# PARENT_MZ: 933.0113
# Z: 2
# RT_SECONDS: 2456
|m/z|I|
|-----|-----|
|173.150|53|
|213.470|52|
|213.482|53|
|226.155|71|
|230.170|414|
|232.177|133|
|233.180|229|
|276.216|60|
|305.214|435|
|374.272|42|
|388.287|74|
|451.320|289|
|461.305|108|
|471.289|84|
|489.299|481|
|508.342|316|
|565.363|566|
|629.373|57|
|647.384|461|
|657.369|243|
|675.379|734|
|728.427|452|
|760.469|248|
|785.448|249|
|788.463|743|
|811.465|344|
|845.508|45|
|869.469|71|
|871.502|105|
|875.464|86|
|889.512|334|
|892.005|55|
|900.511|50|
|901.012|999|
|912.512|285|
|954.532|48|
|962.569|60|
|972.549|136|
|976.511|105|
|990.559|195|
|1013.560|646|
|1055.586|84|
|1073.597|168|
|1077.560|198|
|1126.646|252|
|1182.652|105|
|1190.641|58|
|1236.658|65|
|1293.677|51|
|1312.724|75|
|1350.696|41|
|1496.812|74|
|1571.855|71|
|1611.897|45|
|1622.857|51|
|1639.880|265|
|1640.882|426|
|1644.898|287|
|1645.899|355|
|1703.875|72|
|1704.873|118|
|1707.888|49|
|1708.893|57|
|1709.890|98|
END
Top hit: [+304.2071]-PSWITTM[+15.9949]YGGK[+304.2071] 99%
Molecular formula: C73[13C]14H135N15[15N]4O23S; Backbone bonds with an ion: 9 of 10; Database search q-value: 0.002; Source protein: Lysosomal Pro-X carboxypeptidase (PRCP, P42785); Protein's organism: Homo sapiens; Neutral mass: 1864.008 Da; Order taken from the database: P1-S2
Marked peaks:
451.320 y1 +K[+304.2071]
508.342 y2 +G
565.363 y3 +G
728.427 y4 +Y
875.464 y5 +M[+15.9949]
976.511 y6 +T
1077.560 y7 +T
1190.641 y8 +I
489.299 b2 +[+304.2071]-PS
675.379 b3 +W
788.463 b4 +I
889.512 b5 +T
990.559 b6 +T
811.465 y5-CH4SO
912.512 y6-CH4SO
1013.560 y7-CH4SO
1126.646 y8-CH4SO
1312.724 y9-CH4SO
471.289 b2-H2O
657.369 b3-H2O
871.502 b5-H2O
972.549 b6-H2O
1073.597 b7-CH4SO
1236.658 b8-CH4SO
1293.677 b9-CH4SO
1350.696 b10-CH4SO
374.272 a1
461.305 a2
647.384 a3
760.469 a4
962.569 a6
901.012 parent-CH4SO++
305.214 cleaved tag

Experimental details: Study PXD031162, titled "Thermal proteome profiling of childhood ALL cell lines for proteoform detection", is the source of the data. The sample was prepared from Homo sapiens. The sample: material: cells; health: childhood B cell precursor acute lymphoblastic leukemia; extract: soluble protein after heat treatment; fraction: 56. Cleaved with trypsin. Fragmentation was carried out by HCD, with Q Exactive HF as the instrument.